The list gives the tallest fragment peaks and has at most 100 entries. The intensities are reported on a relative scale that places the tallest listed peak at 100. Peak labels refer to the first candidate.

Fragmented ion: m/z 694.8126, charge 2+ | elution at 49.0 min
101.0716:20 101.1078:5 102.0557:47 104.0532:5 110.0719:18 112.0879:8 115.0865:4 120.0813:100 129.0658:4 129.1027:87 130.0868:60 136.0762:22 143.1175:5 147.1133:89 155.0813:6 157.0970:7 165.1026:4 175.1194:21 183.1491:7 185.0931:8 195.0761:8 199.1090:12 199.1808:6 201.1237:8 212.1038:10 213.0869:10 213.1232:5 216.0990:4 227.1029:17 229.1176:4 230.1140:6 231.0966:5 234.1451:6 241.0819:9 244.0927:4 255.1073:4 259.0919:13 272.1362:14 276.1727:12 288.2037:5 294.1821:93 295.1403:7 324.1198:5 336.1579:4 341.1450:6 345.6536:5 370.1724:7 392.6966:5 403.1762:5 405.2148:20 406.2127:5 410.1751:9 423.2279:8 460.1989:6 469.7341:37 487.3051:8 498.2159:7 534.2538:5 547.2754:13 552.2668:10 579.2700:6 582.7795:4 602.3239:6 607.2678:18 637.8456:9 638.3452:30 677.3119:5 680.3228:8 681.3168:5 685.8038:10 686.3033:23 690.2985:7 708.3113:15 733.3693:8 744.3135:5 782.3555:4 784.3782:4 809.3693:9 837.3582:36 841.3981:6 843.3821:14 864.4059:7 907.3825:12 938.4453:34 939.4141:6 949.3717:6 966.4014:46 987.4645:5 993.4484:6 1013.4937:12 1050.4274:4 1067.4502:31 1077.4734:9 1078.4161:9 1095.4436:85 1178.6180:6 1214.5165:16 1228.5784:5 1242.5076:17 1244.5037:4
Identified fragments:
ion	m/z
y1	147.11
y2	294.18
y3	423.23
y4	552.27
y5	681.32
y6	782.36
b2	272.14
b3	403.18
b4	460.20
b5	607.27
b6	708.31
b7	837.36
b8	966.40
b9	1095.44
b10	1242.51
y1-H2O	129.10
y1-NH3	130.09
y2-H2O	276.17
y3-H2O	405.21
y4-H2O	534.25
y10-H2O	1214.52
b2-NH3	255.11
b6-H2O	690.30
b6-H2O 2+	345.65
b7-H2O 2+	410.18
b8-NH3	949.37
b9-NH3	1078.42
a5	579.27
a6	680.32
a9	1067.45
precursor-H2O 2+	685.80
precursor-NH3 2+	686.30
internal TE-H2O	213.09
internal TE	231.10
internal EE-H2O	241.08
internal EE	259.09
K immonium	101.11
E immonium	102.06
M immonium	104.05
R-NH3 immonium	112.09
F immonium	120.08
Call: RDMGFTEEEFK
Estimated probability: 99%
Precursor mass error: +2.0 ppm
Share of listed intensity explained: 64%
Backbone bonds with an ion: 9 of 10
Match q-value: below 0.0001
Protein: Adenosine deaminase (ADA, P00813)
Location: 313-323
Protein's organism: Homo sapiens

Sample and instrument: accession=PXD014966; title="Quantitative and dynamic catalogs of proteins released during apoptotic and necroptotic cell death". Material from Homo sapiens was analysed. The digest was prepared with trypsin. Peptide fragmentation: HCD.